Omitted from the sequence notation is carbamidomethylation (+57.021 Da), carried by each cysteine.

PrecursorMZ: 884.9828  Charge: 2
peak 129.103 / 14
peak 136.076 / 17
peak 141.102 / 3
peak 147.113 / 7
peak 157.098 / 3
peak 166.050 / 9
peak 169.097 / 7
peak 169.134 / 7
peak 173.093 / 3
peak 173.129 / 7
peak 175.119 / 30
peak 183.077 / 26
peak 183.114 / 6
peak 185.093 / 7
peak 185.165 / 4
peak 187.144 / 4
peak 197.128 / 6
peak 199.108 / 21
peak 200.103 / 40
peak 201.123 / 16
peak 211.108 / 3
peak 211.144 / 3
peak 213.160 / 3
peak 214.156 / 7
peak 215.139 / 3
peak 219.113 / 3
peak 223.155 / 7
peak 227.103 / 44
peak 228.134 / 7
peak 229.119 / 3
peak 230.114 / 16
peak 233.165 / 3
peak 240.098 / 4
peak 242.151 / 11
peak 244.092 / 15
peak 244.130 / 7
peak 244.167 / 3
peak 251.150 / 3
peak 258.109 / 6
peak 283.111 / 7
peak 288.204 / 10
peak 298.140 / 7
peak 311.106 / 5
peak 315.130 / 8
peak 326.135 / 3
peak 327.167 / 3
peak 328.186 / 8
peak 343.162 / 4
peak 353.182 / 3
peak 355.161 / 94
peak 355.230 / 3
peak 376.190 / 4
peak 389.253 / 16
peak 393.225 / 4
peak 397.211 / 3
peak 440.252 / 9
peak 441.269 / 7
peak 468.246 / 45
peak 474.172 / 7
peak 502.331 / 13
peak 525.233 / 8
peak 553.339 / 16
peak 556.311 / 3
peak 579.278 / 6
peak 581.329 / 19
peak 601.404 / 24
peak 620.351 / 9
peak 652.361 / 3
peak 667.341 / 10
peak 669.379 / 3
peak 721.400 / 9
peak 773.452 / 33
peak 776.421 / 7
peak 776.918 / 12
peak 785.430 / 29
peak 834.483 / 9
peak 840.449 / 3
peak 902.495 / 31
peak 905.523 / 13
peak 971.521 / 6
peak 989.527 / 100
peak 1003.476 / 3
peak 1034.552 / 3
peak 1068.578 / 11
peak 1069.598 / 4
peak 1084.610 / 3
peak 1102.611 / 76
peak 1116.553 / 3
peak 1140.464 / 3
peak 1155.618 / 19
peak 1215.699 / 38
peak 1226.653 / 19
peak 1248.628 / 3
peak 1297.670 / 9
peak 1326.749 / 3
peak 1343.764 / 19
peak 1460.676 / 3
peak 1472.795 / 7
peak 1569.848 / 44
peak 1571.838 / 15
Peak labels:
- 989.527: y9
- 355.161: internal QPE
- 1102.611: y10
- 468.246: internal PEQL
- 1569.848: y14
- 227.103: internal PE
- 200.103: b2
- 1215.699: y11
- 773.452: y7
- 902.495: y8
- 175.119: y1
- 785.430: y14++
- 183.077: b2-NH3
- 601.404: y5
- 199.108: internal PE-CO
- 581.329: internal PEQLL
- 1343.764: y12
- 230.114: internal EQ-CO
- 201.123: internal LS
- 389.253: y3
- 502.331: y4
- 776.918: y14-NH3++
- 242.151: internal QL
- 288.204: y2
- 667.341: b6
- 328.186: internal DVL
- 776.421: y14-H2O++
- 214.156: internal QL-CO
- 1472.795: y13
- 173.129: internal LS-CO
- 258.109: internal EQ
- 197.128: internal LT-H2O
- 183.114: internal LS-H2O
- 971.521: y9-H2O
- 240.098: internal EQ-H2O
- 187.144: internal LT-CO
- 185.165: internal VL-CO
- 213.160: internal VL
- 1084.610: y10-H2O
- 215.139: internal LT
- 840.449: y15-H2O++
Peptide call: AQPEQLLSEGDVLTIR
Estimated confidence: fairly confident
Modifications: none; Calculated monoisotopic mass: 1767.9367 Da; Mass error: +8.1 ppm; Intensity explained: 70%; Source protein: Pseudouridine synthase (MXAN_5912, Q1CZX4); Organism: Myxococcus xanthus; Neutral mass: 1767.951 Da; Residues whose order the peaks leave open: A1-Q2, G10-D11

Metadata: Derived from Myxococcus xanthus DK 1622. Sample details: strain: DK1622 derivative. The digest was prepared with trypsin. The measurements were made on Q Exactive.